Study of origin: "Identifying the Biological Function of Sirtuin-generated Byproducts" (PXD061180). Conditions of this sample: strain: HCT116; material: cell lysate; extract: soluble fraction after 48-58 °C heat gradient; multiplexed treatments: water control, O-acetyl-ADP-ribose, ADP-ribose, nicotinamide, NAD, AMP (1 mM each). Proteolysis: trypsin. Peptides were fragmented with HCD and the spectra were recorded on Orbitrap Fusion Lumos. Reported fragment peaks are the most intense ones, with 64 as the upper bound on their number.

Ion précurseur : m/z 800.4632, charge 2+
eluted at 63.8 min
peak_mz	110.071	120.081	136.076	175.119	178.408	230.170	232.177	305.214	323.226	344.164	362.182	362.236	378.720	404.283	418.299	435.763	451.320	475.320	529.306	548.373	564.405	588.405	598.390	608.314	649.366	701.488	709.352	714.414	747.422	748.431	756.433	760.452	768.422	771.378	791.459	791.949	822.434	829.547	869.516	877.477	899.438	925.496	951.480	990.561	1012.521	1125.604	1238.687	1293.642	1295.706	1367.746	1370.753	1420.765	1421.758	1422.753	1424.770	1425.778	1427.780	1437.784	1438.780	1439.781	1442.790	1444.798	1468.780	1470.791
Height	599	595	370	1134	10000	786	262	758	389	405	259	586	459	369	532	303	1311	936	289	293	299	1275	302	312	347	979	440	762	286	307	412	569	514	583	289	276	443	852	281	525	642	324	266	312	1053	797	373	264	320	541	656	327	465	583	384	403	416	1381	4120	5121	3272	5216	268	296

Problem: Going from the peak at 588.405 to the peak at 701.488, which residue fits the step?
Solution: The match is leucine or isoleucine (L/I): gap 113.083, residue mass 113.084.

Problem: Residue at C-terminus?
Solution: Arginine, symbol R.

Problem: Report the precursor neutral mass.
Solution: The neutral mass is 1598.912 Da, from (m/z − 1.00728) × 2.

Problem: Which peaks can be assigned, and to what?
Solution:
y1	175.119
y6	608.314
y7	771.378
y8	899.438
y9	1012.521
y10	1125.604
y11	1238.687
b1	362.236
b2	475.320
b3	588.405
b4	701.488
b5	829.547
y3-NH3	362.182
parent-H2O 2+	791.459
parent-NH3 2+	791.949
immonium F	120.081
immonium Y	136.076
tag ion	305.214

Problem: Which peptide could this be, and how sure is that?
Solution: (tmtpro)-GLILQYGTAGFR
Conf.: 99%